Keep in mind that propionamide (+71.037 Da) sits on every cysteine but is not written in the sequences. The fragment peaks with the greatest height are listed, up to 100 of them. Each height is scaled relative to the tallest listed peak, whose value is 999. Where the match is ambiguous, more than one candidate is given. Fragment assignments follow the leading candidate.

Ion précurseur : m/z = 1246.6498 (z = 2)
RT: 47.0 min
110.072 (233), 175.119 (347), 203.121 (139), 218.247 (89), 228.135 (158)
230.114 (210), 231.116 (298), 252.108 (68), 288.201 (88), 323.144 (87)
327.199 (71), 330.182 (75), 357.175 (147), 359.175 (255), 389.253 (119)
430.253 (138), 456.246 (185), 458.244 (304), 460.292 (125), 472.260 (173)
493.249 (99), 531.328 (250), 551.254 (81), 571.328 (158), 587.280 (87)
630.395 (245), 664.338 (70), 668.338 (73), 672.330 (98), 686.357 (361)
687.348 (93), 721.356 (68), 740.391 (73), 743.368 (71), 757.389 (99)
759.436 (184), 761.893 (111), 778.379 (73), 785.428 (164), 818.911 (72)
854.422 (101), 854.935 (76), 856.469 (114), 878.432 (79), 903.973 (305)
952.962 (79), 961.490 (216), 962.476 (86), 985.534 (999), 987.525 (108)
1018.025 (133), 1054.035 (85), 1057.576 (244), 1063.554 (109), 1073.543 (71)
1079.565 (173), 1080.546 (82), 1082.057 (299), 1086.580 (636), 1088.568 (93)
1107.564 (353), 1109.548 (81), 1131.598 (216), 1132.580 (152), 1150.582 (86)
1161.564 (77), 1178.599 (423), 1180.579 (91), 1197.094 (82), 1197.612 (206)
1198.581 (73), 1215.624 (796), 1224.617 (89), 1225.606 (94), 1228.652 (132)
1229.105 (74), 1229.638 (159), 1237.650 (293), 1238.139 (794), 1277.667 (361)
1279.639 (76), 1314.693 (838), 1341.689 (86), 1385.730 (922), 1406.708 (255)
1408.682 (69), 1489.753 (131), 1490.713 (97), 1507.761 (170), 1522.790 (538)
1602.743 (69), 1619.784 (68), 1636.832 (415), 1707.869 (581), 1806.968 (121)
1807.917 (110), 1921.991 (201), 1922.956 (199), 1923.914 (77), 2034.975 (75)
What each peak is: y1+ (175.119), y2+ (288.201), y3+ (389.253), y4+ (460.292), y5+ (531.328), y6+ (630.395), y7+ (759.436), y9+ (985.534), y10+ (1086.580), y11+ (1215.624), y12+ (1314.693), y13+ (1385.730), y14+ (1522.790), y14++ (761.893), y15+ (1636.832), y15++ (818.911), y16+ (1707.869), y17++ (903.973), y18++ (961.490), y19++ (1018.025), y21++ (1082.057), y22++ (1131.598), b2+ (231.116), b3+ (330.182), b5+ (458.244), b6+ (571.328), b7+ (686.357), b8+ (785.428), b9+ (856.469), b11+ (1107.564), b12+ (1178.599), b13+ (1277.667), b14+ (1406.708), b15+ (1507.761), y11-H2O+ (1197.612), y18-NH3++ (952.962), y21-NH3++ (1073.543), b7-H2O+ (668.338), b12-NH3+ (1161.564), b15-H2O+ (1489.753), b23-H2O++ (1150.582), a2+ (203.121), a11+ (1079.565), precursor-H2O++ (1237.650), precursor-NH3++ (1238.139), int. VGA (228.135), int. NH (252.108), int. GAID (357.175), int. MVGA (359.175), H immonium (110.072)
Best hit: VMVGAIDVANHAVETPEEVAATLR
Probability correct: 0.99
Modifications: none; Molecular formula: C107H178N30O36S; Theoretical neutral mass: 2491.2741 Da; Intensity explained: 74%; Backbone bonds with an ion: 20 of 23; Stretches of unproven order: V1-M2, G4-A5, P16-E17

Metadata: The proteins had been digested by trypsin. For these measurements the instrument was Q Exactive.